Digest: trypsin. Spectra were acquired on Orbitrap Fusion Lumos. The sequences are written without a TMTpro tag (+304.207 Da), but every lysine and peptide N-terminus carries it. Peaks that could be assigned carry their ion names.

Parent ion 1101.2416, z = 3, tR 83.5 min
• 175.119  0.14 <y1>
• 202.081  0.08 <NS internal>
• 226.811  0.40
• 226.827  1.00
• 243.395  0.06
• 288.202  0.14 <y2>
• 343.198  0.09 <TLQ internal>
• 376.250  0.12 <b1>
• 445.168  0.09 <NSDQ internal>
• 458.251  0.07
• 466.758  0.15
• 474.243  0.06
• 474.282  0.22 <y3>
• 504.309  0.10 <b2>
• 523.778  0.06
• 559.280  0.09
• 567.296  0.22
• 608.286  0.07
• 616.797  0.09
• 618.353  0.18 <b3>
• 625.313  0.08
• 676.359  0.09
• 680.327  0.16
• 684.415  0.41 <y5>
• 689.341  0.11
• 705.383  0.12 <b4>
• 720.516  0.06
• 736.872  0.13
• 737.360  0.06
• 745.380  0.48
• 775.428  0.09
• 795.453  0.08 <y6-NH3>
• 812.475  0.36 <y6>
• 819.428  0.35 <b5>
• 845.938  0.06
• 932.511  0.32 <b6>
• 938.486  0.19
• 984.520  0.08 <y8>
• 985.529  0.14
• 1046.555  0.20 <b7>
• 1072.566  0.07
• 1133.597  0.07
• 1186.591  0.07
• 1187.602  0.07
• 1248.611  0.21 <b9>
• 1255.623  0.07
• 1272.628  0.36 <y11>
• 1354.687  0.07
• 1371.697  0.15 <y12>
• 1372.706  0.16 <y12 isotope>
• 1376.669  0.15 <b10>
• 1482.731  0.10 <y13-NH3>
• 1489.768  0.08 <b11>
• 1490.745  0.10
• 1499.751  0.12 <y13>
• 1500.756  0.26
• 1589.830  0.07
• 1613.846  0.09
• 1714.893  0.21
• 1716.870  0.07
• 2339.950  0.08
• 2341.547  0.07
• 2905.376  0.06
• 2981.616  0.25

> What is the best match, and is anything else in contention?
AQNSNLNSDQLVTLQVSNSGDQPLWLR, 0.99

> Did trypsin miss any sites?
No.

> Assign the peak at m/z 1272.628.
The peak at m/z 1272.628 belongs to y11, i.e. the last 11 residues (SNSGDQPLWLR), charge 1+.

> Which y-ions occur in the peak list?
y1, y2, y3, y5, y6, y8, y11, y12 and y13.

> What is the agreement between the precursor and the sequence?
The m/z should be 1101.2414 in theory, so the error is +0.2 ppm.